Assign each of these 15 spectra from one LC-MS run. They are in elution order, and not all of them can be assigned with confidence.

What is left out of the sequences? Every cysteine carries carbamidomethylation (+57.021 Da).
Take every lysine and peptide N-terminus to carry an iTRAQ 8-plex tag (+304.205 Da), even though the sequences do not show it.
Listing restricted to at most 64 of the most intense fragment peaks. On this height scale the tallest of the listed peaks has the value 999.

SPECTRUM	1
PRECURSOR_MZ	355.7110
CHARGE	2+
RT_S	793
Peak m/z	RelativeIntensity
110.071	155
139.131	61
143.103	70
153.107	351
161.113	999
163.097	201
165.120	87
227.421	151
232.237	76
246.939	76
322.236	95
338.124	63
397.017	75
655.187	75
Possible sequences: none found

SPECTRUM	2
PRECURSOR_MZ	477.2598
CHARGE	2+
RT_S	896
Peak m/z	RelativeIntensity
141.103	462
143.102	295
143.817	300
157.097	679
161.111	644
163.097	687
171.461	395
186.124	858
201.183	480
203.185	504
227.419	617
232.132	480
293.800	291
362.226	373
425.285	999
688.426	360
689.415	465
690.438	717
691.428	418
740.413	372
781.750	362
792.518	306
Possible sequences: unassigned

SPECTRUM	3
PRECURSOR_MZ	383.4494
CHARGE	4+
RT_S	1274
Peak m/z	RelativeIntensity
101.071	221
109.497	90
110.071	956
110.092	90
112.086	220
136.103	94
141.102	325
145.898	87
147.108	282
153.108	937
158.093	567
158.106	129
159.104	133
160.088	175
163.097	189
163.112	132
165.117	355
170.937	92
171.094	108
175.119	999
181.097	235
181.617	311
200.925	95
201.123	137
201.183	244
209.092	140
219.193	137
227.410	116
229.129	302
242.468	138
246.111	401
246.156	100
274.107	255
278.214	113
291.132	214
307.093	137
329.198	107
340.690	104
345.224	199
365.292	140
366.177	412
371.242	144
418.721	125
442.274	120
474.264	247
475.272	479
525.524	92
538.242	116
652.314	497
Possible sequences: none found

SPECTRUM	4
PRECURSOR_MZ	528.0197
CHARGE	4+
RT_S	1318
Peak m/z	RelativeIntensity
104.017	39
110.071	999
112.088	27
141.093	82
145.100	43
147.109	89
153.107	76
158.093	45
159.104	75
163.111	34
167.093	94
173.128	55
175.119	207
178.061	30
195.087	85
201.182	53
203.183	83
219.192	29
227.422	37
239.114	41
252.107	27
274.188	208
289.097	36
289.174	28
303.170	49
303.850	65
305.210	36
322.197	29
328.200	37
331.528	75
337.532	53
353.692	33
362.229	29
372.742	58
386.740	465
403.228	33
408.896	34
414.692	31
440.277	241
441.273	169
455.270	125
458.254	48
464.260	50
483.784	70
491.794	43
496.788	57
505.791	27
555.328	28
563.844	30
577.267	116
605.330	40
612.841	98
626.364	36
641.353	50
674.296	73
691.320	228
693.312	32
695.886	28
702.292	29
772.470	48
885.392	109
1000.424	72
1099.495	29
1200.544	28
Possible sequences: no confident match

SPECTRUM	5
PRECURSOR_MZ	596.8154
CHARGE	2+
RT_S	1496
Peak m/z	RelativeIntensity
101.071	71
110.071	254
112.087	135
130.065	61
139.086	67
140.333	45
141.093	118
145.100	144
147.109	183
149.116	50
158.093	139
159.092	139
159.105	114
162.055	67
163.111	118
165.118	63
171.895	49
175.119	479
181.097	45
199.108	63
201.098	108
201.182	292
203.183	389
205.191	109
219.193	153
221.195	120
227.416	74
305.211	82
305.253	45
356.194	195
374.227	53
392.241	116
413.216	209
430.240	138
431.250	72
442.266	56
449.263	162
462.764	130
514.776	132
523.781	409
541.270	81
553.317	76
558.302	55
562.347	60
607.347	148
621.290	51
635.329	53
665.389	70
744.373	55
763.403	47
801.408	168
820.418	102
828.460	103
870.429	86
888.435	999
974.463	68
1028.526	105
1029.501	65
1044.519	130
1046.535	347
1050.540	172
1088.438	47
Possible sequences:
  SGWQGPTR [0.85]
  something else [0.15]
Interpreted peaks: 175.119 y1, 413.216 y4-17, 356.194 y3-17, 801.408 y7, 449.263 b2, 607.347 a3, 158.093 y1-17, 159.092 immonium W, 430.240 y4, 112.087 immonium R-17, 392.241 b1, 820.418 b5, 305.211 tag ion, 541.270 y5-17, 431.250 b2-18, 101.071 immonium Q, 744.373 y6, 558.302 y5, 763.403 b4

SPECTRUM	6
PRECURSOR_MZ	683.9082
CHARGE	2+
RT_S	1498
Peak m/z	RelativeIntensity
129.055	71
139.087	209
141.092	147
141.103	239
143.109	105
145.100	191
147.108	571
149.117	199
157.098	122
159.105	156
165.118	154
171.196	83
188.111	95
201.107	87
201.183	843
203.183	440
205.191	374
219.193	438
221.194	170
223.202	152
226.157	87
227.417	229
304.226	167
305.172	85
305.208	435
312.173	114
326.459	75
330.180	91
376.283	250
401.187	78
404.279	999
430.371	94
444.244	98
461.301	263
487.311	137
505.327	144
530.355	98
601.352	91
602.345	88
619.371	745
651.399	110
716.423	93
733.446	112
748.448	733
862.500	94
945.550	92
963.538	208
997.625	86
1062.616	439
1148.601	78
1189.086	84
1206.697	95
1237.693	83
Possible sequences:
  VTNPKEA [0.40]
  something else [0.60]
Interpreted peaks: 404.279 b1, 619.371 b3, 748.448 y4, 376.283 a1, 963.538 y6, 505.327 b2, 487.311 b2-18, 651.399 y3, 862.500 y5, 716.423 b4, 602.345 b3-17

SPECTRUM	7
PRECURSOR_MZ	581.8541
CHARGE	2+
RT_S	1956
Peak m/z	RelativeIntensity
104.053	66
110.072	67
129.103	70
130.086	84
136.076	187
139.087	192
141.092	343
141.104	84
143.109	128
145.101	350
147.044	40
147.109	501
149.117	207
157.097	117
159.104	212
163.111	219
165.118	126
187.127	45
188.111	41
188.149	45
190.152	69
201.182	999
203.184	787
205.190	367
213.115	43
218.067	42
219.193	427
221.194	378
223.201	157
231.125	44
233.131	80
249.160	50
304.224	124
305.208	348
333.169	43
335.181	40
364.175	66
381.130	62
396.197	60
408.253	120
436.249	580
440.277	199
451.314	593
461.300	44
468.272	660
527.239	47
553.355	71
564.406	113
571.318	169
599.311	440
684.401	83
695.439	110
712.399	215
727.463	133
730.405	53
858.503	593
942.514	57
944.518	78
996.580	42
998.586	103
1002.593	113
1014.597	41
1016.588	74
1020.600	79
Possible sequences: unknown

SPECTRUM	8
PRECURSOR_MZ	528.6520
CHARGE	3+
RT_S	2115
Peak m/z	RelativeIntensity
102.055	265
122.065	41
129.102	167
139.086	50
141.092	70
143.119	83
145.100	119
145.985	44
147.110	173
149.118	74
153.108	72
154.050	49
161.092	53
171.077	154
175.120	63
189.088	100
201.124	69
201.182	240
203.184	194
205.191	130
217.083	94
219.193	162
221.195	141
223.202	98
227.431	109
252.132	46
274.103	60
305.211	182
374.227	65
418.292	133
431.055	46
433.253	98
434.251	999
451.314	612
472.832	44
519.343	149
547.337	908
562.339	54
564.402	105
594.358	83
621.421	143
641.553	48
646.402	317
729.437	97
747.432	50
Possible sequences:
  EIVTSEGLK [0.85]
  something else [0.15]
Interpreted peaks: 434.251 b1, 547.337 b2, 451.314 y1, 646.402 b3, 102.055 immonium E, 305.211 tag ion, 519.343 a2, 621.421 y3, 564.402 y2, 729.437 b4-18, 274.103 int SEG

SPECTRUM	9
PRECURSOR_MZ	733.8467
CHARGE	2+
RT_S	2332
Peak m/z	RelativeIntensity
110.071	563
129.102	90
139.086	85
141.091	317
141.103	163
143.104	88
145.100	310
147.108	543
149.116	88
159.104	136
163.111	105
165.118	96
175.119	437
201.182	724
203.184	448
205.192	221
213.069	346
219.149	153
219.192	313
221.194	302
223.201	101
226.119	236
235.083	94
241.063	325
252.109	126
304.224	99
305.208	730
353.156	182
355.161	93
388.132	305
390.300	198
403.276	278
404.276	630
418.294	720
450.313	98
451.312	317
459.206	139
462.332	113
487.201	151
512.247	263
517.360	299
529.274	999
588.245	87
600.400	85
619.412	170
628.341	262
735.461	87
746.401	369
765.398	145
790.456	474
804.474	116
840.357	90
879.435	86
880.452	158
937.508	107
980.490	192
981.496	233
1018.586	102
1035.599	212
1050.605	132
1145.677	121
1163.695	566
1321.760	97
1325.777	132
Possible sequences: no confident match

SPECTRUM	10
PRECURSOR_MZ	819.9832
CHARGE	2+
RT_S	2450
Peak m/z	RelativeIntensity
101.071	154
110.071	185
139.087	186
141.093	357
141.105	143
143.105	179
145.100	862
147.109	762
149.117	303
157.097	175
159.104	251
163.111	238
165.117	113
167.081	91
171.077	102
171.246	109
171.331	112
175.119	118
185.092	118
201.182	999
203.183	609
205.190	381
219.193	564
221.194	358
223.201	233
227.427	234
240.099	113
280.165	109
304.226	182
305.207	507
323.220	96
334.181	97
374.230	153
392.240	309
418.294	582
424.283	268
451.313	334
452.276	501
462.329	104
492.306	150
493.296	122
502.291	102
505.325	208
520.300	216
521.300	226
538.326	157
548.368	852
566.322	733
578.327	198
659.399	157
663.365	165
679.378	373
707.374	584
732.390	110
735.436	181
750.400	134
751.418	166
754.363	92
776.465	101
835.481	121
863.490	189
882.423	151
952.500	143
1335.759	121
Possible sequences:
  FNPSIVEPK [0.90]
Interpreted peaks: 548.368 y2, 566.322 b2, 305.207 tag ion, 452.276 b1, 451.313 y1, 424.283 a1, 863.490 b5, 663.365 b3, 538.326 a2, 659.399 y3-18, 750.400 b4, 732.390 b4-18, 776.465 y4

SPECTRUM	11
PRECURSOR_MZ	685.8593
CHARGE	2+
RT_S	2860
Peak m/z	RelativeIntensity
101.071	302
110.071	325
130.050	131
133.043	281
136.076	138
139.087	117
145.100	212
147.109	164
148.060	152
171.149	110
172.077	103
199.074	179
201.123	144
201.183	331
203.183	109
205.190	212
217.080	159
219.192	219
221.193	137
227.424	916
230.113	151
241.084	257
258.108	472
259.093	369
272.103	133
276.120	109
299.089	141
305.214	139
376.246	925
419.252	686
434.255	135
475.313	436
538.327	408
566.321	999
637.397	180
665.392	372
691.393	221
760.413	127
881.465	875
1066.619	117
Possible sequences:
  NFVTDLTQE [0.85]
  something else [0.15]
Interpreted peaks: 566.321 b2, 881.465 b5, 419.252 b1, 258.108 y2-18, 538.327 a2, 665.392 b3, 259.093 y2-17, 101.071 immonium Q, 637.397 a3, 217.080 int TD, 148.060 y1, 230.113 int TQ, 201.123 int VT, 305.214 tag ion, 130.050 y1-18, 276.120 y2

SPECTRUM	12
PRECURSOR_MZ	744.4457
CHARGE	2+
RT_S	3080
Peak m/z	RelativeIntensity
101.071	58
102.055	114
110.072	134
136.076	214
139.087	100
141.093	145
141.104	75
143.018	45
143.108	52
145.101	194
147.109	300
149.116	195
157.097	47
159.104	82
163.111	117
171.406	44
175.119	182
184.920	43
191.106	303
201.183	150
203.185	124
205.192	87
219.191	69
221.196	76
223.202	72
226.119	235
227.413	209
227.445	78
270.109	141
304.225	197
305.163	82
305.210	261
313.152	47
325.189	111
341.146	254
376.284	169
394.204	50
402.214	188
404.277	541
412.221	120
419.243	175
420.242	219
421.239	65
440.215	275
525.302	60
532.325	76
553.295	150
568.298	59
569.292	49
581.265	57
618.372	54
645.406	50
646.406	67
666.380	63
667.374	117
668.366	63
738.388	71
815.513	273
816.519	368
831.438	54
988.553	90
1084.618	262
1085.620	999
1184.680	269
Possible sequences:
  VPGDAVIIPFR [0.85]
  something else [0.15]
Interpreted peaks: 404.277 b1, 440.215 int PGDAV, 815.513 y7, 1084.618 y10, 305.210 tag ion, 341.146 int PGDA, 402.214 y3-17, 175.119 y1, 419.243 y3, 376.284 a1, 553.295 int PGDAVI, 270.109 int PGD, 305.163 y2-17, 532.325 y4, 645.406 y5

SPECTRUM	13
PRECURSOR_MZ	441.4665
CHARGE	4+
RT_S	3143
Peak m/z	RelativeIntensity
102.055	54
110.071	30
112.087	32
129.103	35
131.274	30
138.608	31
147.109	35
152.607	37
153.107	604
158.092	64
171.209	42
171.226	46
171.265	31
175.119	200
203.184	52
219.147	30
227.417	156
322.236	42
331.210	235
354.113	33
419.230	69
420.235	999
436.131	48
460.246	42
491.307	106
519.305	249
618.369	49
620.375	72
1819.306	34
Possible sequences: unassigned

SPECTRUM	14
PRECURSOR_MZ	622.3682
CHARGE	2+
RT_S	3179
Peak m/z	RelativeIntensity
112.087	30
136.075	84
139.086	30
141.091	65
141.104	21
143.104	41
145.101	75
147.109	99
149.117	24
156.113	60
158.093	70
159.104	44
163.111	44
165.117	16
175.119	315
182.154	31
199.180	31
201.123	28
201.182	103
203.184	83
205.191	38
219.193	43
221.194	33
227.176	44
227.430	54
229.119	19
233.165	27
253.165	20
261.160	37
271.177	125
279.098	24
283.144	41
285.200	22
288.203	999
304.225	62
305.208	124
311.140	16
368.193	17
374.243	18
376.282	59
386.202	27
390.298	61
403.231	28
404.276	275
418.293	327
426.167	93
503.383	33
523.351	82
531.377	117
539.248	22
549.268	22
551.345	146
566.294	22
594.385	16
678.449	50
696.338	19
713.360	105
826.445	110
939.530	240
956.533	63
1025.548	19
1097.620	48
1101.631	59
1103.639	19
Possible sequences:
  LIFYDLR [0.85]
  something else [0.15]
Interpreted peaks: 288.203 y2, 418.293 b1, 175.119 y1, 271.177 y2-17, 531.377 b2, 826.445 y6, 713.360 y5, 426.167 int FYD, 136.075 immonium Y, 158.093 y1-17, 956.533 b5, 390.298 a1, 678.449 b3, 283.144 int FY-28, 261.160 int IF, 503.383 a2, 112.087 immonium R-17, 403.231 y3, 201.123 int DL-28, 386.202 y3-17, 233.165 int IF-28, 279.098 int YD, 549.268 y4-17, 566.294 y4, 539.248 int IFYD, 696.338 y5-17, 229.119 int DL, 311.140 int FY

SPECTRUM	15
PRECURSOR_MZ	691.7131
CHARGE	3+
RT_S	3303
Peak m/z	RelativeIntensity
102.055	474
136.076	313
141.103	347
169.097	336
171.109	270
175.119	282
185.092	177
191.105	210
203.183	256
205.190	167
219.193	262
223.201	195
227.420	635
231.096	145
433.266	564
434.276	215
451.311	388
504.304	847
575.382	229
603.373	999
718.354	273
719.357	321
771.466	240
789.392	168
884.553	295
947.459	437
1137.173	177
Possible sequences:
  QAVPALELGTAWEEVR [0.98]
Interpreted peaks: 603.373 b3, 504.304 b2, 433.266 b1, 102.055 immonium E, 947.459 y8, 141.103 int PA-28, 169.097 int PA, 884.553 b6, 175.119 y1, 718.354 y5, 771.466 b5, 575.382 a3, 789.392 y6

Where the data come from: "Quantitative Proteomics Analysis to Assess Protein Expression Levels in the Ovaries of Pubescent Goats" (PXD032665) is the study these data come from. Taxon: Capra hircus. Sample details: strain: Anhui white goat; material: ovary; itraq mix: prepubertal and pubertal ovaries. Enzymatic digestion was performed using trypsin. Mass spectrometer used: Q Exactive HF.